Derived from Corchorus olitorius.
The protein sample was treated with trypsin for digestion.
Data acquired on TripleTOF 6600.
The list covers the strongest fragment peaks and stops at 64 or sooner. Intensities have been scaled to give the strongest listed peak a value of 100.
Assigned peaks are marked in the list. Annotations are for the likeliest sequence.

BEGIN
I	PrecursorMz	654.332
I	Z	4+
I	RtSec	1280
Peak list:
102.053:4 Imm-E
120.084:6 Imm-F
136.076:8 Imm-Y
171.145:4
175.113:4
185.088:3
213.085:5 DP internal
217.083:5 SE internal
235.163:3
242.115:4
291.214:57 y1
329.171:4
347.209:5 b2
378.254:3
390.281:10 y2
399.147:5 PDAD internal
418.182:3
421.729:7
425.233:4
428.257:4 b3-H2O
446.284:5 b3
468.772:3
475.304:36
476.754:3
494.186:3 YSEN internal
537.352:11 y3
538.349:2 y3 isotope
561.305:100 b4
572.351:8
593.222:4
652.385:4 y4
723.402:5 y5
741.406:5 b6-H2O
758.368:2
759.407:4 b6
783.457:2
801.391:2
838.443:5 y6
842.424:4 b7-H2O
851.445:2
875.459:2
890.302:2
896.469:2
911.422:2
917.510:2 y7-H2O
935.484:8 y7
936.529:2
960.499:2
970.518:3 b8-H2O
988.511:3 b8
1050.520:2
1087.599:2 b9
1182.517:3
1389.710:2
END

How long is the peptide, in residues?
A total of 21 residues.

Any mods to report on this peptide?
The answer is yes: an iTRAQ 4-plex tag on the N-terminus and an iTRAQ 4-plex tag on K21.

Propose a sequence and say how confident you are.
[+144.1021]-TTVDPTTQVVYSENPDADFVK[+144.1021], 99%

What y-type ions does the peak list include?
y1, y2, y3, y4, y5, y6 and y7.